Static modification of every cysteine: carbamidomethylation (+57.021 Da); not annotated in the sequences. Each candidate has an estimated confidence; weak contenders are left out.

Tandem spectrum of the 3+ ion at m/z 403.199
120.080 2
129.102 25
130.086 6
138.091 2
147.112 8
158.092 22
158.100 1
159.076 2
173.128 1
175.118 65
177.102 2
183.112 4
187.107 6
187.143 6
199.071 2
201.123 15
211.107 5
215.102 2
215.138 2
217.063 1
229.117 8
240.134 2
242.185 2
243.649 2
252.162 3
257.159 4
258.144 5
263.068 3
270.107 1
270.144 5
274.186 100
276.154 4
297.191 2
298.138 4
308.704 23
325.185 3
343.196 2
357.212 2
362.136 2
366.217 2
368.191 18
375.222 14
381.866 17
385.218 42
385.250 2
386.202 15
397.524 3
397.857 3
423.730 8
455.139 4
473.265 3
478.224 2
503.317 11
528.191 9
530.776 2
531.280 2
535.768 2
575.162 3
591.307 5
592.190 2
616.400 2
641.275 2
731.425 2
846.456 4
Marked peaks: y1 147.112, y2 276.154, y3 375.222, y4 503.317, y4 2+ 252.162, y5 616.400, y5 2+ 308.704, y6 731.425, y6 2+ 366.217, y7 846.456, y7 2+ 423.730, y8 2+ 473.265, y9 2+ 530.776, b2 263.068, b3 362.136, b5 592.190, y1-H2O 129.102, y1-NH3 130.086, y2-H2O 258.144, y3-H2O 357.212, y4-NH3 2+ 243.649, b2-CH4SO 199.071, b3-CH4SO 298.138, b5-CH4SO 528.191, b6-CH4SO 641.275, precursor-CH4SO 3+ 381.866, precursor-NH3 3+ 397.524, precursor-NH3 3+ isotope 397.857, y9 2+ isotope 531.280
Suggested sequence: M(ox)DVDDIKVEK (very high, 99%)
Monoisotopic mass: 1206.5802 Da | Explained intensity: 33% | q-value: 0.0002 | Species: Nitrososphaera viennensis

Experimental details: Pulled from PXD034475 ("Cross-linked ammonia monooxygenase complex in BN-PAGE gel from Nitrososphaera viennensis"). Origin (species): Nitrososphaera viennensis EN76. Sample details: strain: EN76; material: membrane protein complex (ammonia monooxygenase band); treatment: DSSO cross-linking; medium: freshwater medium with ammonium chloride and pyruvate, continuous culture; extract: DDM membrane extract, BN-PAGE band 7. The digest was prepared with trypsin. MS instrument: Q Exactive HF | fragmentation: HCD.